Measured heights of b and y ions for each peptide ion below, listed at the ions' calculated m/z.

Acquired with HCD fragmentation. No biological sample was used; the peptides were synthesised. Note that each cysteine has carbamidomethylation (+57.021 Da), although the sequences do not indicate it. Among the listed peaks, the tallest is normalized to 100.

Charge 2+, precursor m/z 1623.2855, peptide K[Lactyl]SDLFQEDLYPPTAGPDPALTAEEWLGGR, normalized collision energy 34
1299.669:100 "y12"
1934.961:26 "y19"
967.984:18 "y19(2+)"
403.182:13 "b3"
917.448:11 "y8"
588.325:11 "y5"
175.119:9 "y1"

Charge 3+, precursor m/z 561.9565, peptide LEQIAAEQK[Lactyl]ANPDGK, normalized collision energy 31
416.214:100 "y4"
601.294:95 "y6"
371.193:71 "b3"
801.410:48 "y7"
204.134:47 "y2"
243.134:46 "b2"
530.257:46 "y5"
147.113:32 "y1"
319.161:26 "y3"
626.351:14 "b6"
401.209:14 "y7(2+)"
555.314:14 "b5"
484.277:12 "b4"
465.238:11 "y8(2+)"
755.393:11 "b7"
883.452:7 "b8"
929.469:7 "y8"
1058.511:6 "y9"
1129.548:5 "y10"
208.611:5 "y4(2+)"
721.368:5 "y13(2+)"
529.759:5 "y9(2+)"
769.378:3 "b14(2+)"
542.288:3 "b9(2+)"
1200.585:3 "y11"
301.151:2 "y6(2+)"
1083.568:2 "b9"
657.338:1 "y12(2+)"
265.632:1 "y5(2+)"
785.889:1 "y14(2+)"

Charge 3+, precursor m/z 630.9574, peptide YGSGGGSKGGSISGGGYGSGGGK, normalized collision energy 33
883.390:100 "y11"
796.358:93 "y10"
462.231:52 "y6"
221.092:52 "b2"
864.401:49 "y22(2+)"

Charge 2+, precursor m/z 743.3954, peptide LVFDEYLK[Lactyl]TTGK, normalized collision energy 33
213.160:100 "b2"
204.134:13 "y2"
147.113:12 "y1"
1126.563:9 "y9"
360.219:7 "y6(2+)"
360.228:7 "b3"
1273.631:6 "y10"
606.346:3 "y5"
406.230:3 "y4"
719.430:2 "y6"
882.493:2 "y7"
1011.536:2 "y8"
637.319:1 "y10(2+)"

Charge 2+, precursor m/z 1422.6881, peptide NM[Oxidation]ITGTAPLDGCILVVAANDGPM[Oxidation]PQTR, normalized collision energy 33
262.086:100 "b2"
802.376:67 "b8"
802.388:67 "y7"
1173.532:54 "y11"
501.278:38 "y4"
1272.600:36 "y12"
375.170:33 "b3"
1102.495:29 "y10"
1031.458:22 "y9"
175.119:21 "y1"
1371.669:16 "y13"
1484.753:15 "y14"
476.217:13 "b4"
917.415:11 "y8"
276.167:10 "y2"
745.366:9 "y6"
1597.837:9 "y15"